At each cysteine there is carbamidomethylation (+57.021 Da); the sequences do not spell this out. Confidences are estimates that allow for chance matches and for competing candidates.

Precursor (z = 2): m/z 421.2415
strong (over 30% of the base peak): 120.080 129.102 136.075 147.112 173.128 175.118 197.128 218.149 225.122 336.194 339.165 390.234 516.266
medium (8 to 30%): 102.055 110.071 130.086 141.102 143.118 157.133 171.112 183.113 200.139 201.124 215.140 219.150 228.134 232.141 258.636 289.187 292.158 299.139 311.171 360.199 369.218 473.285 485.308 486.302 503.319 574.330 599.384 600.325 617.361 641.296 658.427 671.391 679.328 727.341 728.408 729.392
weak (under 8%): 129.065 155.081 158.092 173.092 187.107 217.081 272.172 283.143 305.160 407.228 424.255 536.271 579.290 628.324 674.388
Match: LGPTLQGR [fairly high]
Modifications: none; Monoisotopic mass: 840.4818 Da; Share of listed intensity explained: 18%; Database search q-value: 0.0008; Protein's organism: Cricetulus griseus; Order not shown by the fragments: none
Peak annotations: y1 = 175.118 | y6++ = 336.194 | a2 = 143.118 | y7 = 728.408 | y5 = 574.330 | y4 = 473.285 | y3 = 360.199 | b2 = 171.112 | b4 = 369.218 | y6 = 671.391 | y2 = 232.141 | y1-NH3 = 158.092

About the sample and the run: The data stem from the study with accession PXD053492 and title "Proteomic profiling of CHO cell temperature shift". The sample is from Cricetulus griseus. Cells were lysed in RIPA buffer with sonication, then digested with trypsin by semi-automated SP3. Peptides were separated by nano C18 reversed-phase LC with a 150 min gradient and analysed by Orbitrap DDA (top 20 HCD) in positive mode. Recorded for this sample: strain: CHO-K1 (monoclonal antibody producing); material: cells; medium: SFM-II; treatment: temperature shift to 31 °C. Peptides were produced with trypsin as the protease. Fragmentation was carried out by HCD, with Orbitrap Eclipse as the instrument.